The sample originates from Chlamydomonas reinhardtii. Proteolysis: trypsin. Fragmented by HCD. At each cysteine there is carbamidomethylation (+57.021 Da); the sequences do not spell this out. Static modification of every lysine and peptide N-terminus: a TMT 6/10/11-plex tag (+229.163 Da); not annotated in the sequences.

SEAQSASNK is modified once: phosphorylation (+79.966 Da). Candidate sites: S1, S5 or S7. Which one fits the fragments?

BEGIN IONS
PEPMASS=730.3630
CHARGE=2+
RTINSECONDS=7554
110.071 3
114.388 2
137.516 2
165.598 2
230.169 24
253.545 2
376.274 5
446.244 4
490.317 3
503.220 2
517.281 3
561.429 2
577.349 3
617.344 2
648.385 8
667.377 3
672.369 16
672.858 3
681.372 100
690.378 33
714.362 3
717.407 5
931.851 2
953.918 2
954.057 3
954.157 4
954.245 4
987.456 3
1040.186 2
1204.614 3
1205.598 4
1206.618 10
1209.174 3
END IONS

The modification is assigned to S5: SEAQS(ph)ASNK. The evidence from y3 at 577.349 and y4 at 648.385 fits S5 and not S7. Judged by b2 at 446.244 and b3 at 517.281, the fit is to S5 and not to S1.

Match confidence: 99%
Marked peaks: 230.169 whole tag; 376.274 y1; 446.244 b2; 490.317 y2; 517.281 b3; 577.349 y3; 648.385 y4; 681.372 precursor-H3PO4 2+; 714.362 b5-H3PO4; 717.407 y5-H3PO4